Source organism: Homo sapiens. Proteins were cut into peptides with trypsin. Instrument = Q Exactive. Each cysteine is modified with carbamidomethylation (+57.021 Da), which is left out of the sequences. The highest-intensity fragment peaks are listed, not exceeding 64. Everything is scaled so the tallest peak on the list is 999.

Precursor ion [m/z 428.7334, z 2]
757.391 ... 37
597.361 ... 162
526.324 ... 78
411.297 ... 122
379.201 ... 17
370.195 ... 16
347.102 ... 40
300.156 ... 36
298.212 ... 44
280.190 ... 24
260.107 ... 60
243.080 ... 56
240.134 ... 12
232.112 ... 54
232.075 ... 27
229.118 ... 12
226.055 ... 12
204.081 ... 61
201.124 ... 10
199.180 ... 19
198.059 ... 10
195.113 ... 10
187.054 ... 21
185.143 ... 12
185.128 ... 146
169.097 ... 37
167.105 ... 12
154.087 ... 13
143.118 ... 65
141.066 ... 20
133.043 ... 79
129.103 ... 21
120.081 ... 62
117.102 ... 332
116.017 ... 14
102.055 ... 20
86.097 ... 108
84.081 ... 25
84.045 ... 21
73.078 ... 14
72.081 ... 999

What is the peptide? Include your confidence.
VCADLIR(+10.01)
Certainty: 99%
Other candidates: nothing close

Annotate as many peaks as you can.
185.128 is y1; 298.212 is y2; 411.297 is y3; 526.324 is y4; 597.361 is y5; 757.391 is y6; 379.201 is y6++; 260.107 is b2; 370.195 is y6-H2O++; 232.112 is a2; 201.124 is int DL-CO; 204.081 is int CA-CO; 229.118 is int DL; 232.075 is int CA; 300.156 is int ADL; 347.102 is int CAD; 72.081 is imm V; 86.097 is imm L/I; 133.043 is imm C(cam)